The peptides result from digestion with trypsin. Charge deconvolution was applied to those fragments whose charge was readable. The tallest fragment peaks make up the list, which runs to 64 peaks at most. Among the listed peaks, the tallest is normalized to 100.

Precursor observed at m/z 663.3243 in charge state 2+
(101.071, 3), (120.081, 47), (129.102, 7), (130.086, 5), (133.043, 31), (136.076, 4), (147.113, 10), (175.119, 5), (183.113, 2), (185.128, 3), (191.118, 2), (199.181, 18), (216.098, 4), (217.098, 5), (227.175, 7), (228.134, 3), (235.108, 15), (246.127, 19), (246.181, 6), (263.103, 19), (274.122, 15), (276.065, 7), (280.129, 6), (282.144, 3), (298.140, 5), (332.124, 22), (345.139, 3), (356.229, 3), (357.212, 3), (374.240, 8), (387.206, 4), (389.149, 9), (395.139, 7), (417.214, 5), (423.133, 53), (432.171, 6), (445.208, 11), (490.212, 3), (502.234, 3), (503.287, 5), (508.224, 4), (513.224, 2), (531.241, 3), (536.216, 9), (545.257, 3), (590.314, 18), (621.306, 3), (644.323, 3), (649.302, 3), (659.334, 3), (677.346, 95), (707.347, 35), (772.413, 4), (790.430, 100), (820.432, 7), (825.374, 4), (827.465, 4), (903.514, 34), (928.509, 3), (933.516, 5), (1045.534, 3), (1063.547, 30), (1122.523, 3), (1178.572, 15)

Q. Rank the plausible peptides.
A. FDC(+57.02)LLSSEQVK
Chance of being right: 99%
Alternative assignments: n/a

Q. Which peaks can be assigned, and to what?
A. y1 +K (147.113), y2 +V (246.181), y3 +Q (374.240), y4 +E (503.287), y5 +S (590.314), y6 +S (677.346), y7 +L (790.430), y8 +L (903.514), y9 +C(+57.02) (1063.547), y10 +D (1178.572), b2 +FD (263.103), b3 +C(+57.02) (423.133), b4 +L (536.216), b5 +L (649.302), y1-18 (129.102), y1-17 (130.086), y3-18 (356.229), y3-17 (357.212), y6-18 (659.334), y7-18 (772.413), y7-17(2+) (387.206), y9-18 (1045.534), a2 (235.108), a3 (395.139), a4 (508.224), a5 (621.306), internal LL-28 (199.181), internal LL (227.175), internal QV (228.134), internal C(+57.02)L-28 (246.127), internal C(+57.02)L (274.122), internal DC(+57.02) (276.065), internal SEQ (345.139), internal DC(+57.02)L (389.149), internal SSEQ (432.171), internal DC(+57.02)LL (502.234), immonium Q (101.071), immonium F (120.081), immonium C(cam) (133.043)

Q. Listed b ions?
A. b2, b3, b4 and b5.

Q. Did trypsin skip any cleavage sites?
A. Count: 0.